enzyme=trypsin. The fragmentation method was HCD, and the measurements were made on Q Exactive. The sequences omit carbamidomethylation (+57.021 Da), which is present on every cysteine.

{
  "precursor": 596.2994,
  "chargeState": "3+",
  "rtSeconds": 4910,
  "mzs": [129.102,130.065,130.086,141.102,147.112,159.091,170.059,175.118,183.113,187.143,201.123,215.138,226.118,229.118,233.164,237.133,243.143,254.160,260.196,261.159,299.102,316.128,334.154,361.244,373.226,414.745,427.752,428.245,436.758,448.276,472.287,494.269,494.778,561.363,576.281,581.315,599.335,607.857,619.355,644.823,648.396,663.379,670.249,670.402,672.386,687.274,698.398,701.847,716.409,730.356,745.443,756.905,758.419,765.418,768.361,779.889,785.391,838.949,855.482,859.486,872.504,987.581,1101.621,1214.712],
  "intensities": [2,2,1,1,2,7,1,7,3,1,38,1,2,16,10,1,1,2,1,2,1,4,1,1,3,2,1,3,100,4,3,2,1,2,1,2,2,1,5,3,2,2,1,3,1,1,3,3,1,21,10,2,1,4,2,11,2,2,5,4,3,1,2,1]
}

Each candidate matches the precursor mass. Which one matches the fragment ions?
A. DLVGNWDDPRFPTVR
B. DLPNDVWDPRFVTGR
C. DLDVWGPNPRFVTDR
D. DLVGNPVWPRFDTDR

DLVGNWDDPRFPTVR, candidate A. How many b and y ions does each candidate match? 11 for A, 3 for B, 3 for C and 6 for D.

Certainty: very high
Peak identities:
159.091  Imm-W
175.118  y1
201.123  a2
229.118  b2
254.160  internal PR
427.752  y7-H2O++
428.245  y7-NH3++
436.758  y7++
472.287  y4
494.269  y8++
619.355  y5
644.823  y10++
698.398  internal PRFPTV
701.847  y11++
730.356  y12++
779.889  y13++
855.482  y7-NH3
872.504  y7